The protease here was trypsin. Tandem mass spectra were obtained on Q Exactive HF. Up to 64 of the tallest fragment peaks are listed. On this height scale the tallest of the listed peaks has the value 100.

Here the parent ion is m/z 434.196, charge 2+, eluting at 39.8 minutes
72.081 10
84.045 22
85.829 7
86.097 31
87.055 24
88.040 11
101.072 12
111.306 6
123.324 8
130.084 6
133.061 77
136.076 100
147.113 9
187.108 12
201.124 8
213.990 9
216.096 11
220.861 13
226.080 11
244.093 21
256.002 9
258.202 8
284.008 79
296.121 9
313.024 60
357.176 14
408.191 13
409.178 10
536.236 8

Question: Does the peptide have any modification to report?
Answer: The answer is no.

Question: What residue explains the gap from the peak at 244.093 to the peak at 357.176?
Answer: A difference of 113.083 is observed; it matches leucine or isoleucine (L/I), residue mass 113.084.

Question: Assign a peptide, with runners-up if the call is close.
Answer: QDLSQYN - very likely

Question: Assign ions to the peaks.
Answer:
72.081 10 n/a
84.045 22 imm(Q-NH3)
85.829 7 n/a
86.097 31 imm(L/I)
87.055 24 imm(N)
88.040 11 imm(D)
101.072 12 a1+
111.306 6 n/a
123.324 8 n/a
130.084 6 n/a
133.061 77 y1+
136.076 100 imm(Y)
147.113 9 n/a
187.108 12 n/a
201.124 8 LS internal
213.990 9 n/a
216.096 11 a2+
220.861 13 n/a
226.080 11 b2-H2O+
244.093 21 b2+
256.002 9 n/a
258.202 8 n/a
284.008 79 n/a
296.121 9 y2+
313.024 60 n/a
357.176 14 b3+
408.191 13 n/a
409.178 10 n/a
536.236 8 n/a

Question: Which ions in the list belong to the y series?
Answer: y1 and y2.

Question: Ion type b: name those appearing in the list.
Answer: b2 and b3.

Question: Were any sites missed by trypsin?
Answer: No site was missed.